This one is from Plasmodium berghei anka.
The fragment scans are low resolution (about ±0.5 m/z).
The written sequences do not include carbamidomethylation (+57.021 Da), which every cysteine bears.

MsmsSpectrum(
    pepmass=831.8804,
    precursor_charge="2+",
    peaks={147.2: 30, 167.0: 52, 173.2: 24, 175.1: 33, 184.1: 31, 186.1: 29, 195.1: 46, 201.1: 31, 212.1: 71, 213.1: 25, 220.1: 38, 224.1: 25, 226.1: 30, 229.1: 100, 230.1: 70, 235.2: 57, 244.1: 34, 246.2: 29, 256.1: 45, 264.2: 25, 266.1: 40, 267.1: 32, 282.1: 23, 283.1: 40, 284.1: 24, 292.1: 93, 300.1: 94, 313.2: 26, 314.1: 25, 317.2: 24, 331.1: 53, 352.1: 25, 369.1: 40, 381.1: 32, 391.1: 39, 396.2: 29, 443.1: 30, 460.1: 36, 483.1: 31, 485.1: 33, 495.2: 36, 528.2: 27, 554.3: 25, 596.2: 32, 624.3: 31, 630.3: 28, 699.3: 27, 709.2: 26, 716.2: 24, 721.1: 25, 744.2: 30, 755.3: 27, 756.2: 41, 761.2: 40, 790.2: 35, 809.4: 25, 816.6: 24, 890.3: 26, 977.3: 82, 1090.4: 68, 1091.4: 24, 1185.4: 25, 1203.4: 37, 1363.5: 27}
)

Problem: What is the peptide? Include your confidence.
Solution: NNACIISEHEFNSK [very high]

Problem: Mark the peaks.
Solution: 147.2 = y(1), 495.2 = y(4), 624.3 = y(5), 761.2 = y(6), 890.3 = y(7), 977.3 = y(8), 1090.4 = y(9), 1203.4 = y(10), 1363.5 = y(11), 229.1 = b(2), 300.1 = b(3), 460.1 = b(4), 282.1 = b(3)-H2O, 283.1 = b(3)-NH3, 443.1 = b(4)-NH3, 755.3 = b(7)-H2O, 201.1 = a(2), 1091.4 = y(9) isotope

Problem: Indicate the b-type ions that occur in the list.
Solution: b2, b3 and b4.